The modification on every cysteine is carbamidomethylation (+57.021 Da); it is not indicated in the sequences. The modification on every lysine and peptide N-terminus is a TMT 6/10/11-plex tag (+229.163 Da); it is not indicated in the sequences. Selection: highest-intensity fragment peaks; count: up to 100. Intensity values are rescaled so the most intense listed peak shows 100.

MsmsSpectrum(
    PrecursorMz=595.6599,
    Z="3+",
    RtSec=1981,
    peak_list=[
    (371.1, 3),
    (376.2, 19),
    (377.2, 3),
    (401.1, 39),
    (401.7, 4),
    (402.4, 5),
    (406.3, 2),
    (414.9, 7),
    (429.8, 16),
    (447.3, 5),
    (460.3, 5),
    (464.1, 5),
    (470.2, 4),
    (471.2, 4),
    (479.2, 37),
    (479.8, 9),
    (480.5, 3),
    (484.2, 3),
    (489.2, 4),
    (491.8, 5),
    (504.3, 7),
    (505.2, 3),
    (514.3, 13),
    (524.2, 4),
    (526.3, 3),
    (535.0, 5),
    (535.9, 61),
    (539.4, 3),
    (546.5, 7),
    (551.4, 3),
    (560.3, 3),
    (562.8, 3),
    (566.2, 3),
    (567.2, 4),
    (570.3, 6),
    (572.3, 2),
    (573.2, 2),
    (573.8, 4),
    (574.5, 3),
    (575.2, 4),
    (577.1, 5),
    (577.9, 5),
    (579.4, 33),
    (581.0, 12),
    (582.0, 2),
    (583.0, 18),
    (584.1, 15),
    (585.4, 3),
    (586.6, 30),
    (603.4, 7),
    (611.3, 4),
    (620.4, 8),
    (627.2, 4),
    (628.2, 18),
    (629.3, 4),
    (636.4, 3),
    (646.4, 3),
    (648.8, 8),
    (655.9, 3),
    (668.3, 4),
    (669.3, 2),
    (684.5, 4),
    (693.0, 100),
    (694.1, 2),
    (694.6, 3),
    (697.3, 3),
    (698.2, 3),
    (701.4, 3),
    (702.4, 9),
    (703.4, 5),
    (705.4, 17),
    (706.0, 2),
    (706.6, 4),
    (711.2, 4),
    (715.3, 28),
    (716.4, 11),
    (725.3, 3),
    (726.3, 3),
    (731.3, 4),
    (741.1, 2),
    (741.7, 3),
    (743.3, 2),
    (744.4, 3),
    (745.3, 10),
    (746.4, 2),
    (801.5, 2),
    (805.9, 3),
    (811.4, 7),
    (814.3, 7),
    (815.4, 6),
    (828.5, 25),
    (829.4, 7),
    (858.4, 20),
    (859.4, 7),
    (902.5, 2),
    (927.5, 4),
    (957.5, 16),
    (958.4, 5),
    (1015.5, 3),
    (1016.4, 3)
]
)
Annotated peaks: 693.0 -> b11^2; 535.9 -> b8^2; 401.1 -> y3; 479.2 -> b7^2; 579.4 -> b9^2; 715.3 -> y6; 828.5 -> y7; 858.4 -> b6; 628.2 -> y5; 705.4 -> y13-NH3^2 or y13-H2O^2; 957.5 -> b7; 429.8 -> b6^2; 514.3 -> y4; 716.4 -> y6 M+1; 745.3 -> b5; 859.4 -> b6 M+1; 829.4 -> y7 M+1; 958.4 -> b7 M+1; 629.3 -> y5 M+1; 927.5 -> y8; 746.4 -> b5 M+1
Candidate: EEEGALVISNLPER (confident)
Mods: only the fixed ones
Elemental formula: C74[13C]4H130N19[15N]O27
Calculated mass: 1783.9519 Da
Mass error: +3.4 ppm
Cleavages seen: 7 of 13
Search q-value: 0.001

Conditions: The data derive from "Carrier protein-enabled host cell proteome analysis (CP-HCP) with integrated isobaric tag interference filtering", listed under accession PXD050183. Source species: Escherichia coli. Experimental condition: strain: DH5-alpha; material: cell lysate digest; medium: LB broth. Cleaved with trypsin. Mass spectrometer Orbitrap Fusion, fragmentation CID. Expect fragment mass errors of up to 0.5 m/z.